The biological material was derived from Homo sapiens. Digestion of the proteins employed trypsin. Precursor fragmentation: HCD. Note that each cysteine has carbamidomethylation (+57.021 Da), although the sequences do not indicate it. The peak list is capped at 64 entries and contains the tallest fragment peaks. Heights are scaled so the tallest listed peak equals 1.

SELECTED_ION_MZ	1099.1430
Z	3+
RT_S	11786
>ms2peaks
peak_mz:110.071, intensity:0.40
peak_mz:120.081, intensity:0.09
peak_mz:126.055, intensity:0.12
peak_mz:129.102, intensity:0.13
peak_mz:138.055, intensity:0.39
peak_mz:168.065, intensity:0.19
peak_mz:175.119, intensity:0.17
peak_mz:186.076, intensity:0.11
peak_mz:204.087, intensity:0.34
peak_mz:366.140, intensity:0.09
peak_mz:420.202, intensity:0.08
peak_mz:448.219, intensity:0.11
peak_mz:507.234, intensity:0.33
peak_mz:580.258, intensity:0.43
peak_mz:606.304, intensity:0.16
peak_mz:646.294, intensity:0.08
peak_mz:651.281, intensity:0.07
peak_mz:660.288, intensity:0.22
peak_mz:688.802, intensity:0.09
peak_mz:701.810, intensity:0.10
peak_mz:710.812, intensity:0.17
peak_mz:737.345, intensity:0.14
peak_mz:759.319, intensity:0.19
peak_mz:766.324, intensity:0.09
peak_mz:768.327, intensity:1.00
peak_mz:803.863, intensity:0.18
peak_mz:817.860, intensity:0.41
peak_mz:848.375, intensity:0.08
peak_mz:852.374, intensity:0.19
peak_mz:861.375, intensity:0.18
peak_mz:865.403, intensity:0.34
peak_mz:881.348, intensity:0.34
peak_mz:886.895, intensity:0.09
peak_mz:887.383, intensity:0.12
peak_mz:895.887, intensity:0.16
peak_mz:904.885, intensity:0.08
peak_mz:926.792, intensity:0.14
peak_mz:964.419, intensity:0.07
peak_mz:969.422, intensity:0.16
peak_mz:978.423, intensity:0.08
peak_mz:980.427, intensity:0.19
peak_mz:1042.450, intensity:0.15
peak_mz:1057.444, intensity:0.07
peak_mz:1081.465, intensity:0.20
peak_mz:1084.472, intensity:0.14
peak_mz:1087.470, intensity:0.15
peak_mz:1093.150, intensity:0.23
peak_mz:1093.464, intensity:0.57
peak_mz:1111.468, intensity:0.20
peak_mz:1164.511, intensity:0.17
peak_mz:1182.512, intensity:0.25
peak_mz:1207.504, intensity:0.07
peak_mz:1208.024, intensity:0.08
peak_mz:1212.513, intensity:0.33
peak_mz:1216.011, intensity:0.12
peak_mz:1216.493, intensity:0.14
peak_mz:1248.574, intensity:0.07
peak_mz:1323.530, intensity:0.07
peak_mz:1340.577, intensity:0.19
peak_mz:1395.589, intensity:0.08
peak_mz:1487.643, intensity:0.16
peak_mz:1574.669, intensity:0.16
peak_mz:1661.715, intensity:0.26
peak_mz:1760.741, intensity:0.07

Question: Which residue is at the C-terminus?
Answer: Arginine (R)

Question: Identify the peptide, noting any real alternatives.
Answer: RGHNDGEDSLTHTDVSSFQTMDQMVSNMR
ID confidence: 99%

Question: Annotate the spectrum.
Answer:
| m/z | ion |
|---|---|
| 110.07 | H immonium |
| 120.08 | F immonium |
| 175.12 | y1 |
| 420.20 | y3 |
| 507.23 | y4 |
| 580.26 | b5 |
| 606.30 | y5 |
| 651.28 | b12-H2O^2+ |
| 660.29 | b12^2+ |
| 701.81 | b13-H2O^2+ |
| 710.81 | b13^2+ |
| 737.35 | y6 |
| 759.32 | b14-H2O^2+ |
| 766.32 | b7 |
| 768.33 | b14^2+ |
| 817.86 | b15^2+ |
| 848.38 | y7-NH3 |
| 852.37 | b16-H2O^2+ |
| 861.38 | b16^2+ |
| 865.40 | y7 |
| 881.35 | b8 |
| 895.89 | b17-H2O^2+ |
| 904.89 | b17^2+ |
| 969.42 | b18-H2O^2+ |
| 978.42 | b18^2+ |
| 980.43 | y8 |
| 1042.45 | b19^2+ |
| 1081.47 | b10 |
| 1084.47 | b20-NH3^2+ |
| 1093.46 | parent-NH3^3+ |
| 1111.47 | y9 |
| 1182.51 | b11 |
| 1207.50 | b22-NH3^2+ |
| 1212.51 | y10 |
| 1216.01 | b22^2+ |
| 1340.58 | y11 |
| 1487.64 | y12 |
| 1574.67 | y13 |
| 1661.72 | y14 |